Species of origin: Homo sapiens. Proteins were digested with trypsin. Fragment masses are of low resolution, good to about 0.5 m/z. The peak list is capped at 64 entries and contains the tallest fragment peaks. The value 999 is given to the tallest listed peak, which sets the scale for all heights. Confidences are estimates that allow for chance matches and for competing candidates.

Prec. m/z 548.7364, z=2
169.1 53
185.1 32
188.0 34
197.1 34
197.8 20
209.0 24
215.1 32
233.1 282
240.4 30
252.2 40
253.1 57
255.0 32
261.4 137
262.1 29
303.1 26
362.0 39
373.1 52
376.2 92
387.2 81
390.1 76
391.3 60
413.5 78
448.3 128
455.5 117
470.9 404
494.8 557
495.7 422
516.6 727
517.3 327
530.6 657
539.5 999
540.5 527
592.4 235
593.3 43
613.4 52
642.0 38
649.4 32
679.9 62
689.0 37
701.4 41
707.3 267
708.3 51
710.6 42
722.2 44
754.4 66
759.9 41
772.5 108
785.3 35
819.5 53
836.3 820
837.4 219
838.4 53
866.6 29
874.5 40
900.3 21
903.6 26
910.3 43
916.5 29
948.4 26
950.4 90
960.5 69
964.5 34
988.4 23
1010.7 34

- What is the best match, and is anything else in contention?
  M(ox)IEDSGPGM(ox)K, probability 98%

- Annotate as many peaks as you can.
  a2 at 233.1 | b2 at 261.4 | a3 at 362.0 | b3 at 390.1 | y4 at 448.3 | prec-H2O++ at 539.5 | y6 or b5 at 592.4 | b6 at 649.4 | y7 at 707.3 | y7 isotope at 708.3 | b8-H2O at 785.3 | y8 at 836.3 | y8 isotope at 837.4 | b9 at 950.4

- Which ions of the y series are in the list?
  y4, y7 and y8.

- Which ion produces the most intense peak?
  m/z 539.5 is assigned as prec-H2O++, that is, the whole peptide after loss of water.

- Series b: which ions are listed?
  b2, b3, b6 and b9.

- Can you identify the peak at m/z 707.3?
  m/z 707.3 is y7: the last 7 residues (DSGPGMK), charge 1+.